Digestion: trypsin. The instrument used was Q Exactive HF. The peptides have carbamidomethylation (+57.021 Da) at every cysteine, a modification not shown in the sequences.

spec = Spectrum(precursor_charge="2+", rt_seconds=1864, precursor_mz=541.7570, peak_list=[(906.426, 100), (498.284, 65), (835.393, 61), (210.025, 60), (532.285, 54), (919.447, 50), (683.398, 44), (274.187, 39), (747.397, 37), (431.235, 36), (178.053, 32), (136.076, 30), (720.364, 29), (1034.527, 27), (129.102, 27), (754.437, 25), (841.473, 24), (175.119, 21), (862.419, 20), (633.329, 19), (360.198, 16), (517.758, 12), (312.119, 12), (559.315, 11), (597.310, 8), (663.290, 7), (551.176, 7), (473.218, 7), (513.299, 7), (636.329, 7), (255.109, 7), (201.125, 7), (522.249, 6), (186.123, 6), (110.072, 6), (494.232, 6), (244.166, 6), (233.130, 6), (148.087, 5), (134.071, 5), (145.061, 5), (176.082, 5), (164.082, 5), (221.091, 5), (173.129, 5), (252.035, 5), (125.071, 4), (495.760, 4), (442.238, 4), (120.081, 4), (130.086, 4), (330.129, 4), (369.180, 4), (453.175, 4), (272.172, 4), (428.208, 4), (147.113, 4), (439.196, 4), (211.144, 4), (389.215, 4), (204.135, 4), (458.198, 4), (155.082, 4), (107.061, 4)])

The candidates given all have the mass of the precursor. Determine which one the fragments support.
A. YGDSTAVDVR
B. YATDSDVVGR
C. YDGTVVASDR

A.

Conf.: 0.99
Peaks accounted for: 919.447 y9, 274.187 y2, 747.397 y7, 136.076 Imm-Y, 175.119 y1, 862.419 y8, 559.315 y5, 221.091 b2, 389.215 y3
Further peaks fit a co-eluting peptide: SGQSLLKADSTTAANR (3+, m/z 540.62): 145.061 b2, 360.198 y3, 431.235 y4, 532.285 y5, 633.329 y6, 720.364 y7, 835.393 y8, 906.426 y9, 1034.527 y10